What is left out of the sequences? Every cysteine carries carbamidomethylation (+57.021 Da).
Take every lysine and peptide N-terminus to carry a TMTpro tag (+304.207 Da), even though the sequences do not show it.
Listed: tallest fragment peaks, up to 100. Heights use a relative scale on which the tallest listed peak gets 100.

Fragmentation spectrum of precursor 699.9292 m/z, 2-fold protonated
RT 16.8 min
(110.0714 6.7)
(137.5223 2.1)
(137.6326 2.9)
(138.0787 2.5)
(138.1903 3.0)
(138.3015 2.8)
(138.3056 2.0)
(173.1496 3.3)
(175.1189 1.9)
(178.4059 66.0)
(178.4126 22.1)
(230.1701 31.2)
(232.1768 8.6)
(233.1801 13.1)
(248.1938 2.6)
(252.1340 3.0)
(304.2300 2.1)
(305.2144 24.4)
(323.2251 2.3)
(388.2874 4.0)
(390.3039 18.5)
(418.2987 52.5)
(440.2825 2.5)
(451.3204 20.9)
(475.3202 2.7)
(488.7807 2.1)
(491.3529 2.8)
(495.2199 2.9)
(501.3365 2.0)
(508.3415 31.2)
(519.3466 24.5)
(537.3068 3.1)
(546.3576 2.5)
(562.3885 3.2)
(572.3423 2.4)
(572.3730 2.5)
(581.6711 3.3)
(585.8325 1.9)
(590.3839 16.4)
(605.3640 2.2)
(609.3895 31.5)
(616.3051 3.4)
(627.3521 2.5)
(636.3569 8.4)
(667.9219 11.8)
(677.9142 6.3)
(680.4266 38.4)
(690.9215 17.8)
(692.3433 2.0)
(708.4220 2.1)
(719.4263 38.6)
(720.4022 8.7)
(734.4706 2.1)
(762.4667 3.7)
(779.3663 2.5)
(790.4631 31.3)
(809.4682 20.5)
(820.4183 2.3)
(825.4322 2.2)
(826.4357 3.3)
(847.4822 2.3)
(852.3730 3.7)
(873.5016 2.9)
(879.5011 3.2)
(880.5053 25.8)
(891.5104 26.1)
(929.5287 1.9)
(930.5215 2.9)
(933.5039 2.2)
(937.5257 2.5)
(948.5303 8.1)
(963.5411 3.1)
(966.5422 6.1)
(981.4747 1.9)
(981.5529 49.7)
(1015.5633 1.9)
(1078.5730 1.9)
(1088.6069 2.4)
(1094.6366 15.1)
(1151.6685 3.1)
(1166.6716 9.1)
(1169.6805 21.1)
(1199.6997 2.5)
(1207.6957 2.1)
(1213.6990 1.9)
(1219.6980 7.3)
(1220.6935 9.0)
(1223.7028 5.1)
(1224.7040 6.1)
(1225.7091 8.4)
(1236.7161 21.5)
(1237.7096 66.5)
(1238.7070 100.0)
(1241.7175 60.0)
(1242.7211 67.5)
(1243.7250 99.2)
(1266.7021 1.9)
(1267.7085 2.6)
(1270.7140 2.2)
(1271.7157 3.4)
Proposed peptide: LTAEATGK
Confidence: 0.50
Other candidates: ITAEATGK (confidence 0.50)
Mass alone cannot separate the I and L versions.
Observed mass: 1397.844 Da
Assigned peaks under the best match:
- y1+, 451.3204
- y2+, 508.3415
- y3+, 609.3895
- y4+, 680.4266
- y5+, 809.4682
- y6+, 880.5053
- y7+, 981.5529
- b1+, 418.2987
- b2+, 519.3466
- b3+, 590.3839
- b4+, 719.4263
- b5+, 790.4631
- b6+, 891.5104
- b7+, 948.5303
- y7-H2O+, 963.5411
- b2-H2O+, 501.3365
- b3-H2O+, 572.3730
- b6-H2O+, 873.5016
- b7-H2O+, 930.5215
- a1+, 390.3039
- a2+, 491.3529
- a3+, 562.3885
- a5+, 762.4667
- parent-H2O++, 690.9215
- whole tag, 305.2144

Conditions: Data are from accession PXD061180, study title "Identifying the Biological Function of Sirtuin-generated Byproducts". The sample was obtained from Homo sapiens. Recorded for this sample: strain: HCT116; material: cell lysate; extract: soluble fraction after 48-58 °C heat gradient; multiplexed treatments: water control, O-acetyl-ADP-ribose, ADP-ribose, nicotinamide, NAD, AMP (1 mM each). Proteins were proteolysed with trypsin. The instrument in this experiment was Orbitrap Fusion Lumos; ions were fragmented by HCD.